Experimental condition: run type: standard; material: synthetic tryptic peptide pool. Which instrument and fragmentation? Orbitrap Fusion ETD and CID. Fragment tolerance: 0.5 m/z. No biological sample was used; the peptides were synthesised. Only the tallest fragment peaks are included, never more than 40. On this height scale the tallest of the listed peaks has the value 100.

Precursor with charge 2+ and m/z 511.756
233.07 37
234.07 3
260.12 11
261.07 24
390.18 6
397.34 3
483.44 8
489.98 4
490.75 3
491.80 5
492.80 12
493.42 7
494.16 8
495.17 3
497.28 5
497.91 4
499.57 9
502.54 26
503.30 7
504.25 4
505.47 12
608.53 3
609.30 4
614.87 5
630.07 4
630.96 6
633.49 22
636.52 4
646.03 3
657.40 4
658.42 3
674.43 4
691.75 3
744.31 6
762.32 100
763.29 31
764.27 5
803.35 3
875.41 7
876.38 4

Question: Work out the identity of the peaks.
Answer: {"260.12": "y(2)+", "762.32": "y(6)+", "875.41": "y(7)+", "261.07": "b(2)+", "390.18": "b(3)+", "876.38": "b(7)+", "744.31": "y(6)-H2O+", "233.07": "a(2)+", "502.54": "p-H2O++"}

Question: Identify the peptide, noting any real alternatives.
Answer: {"FLEEEDLK": "99%"}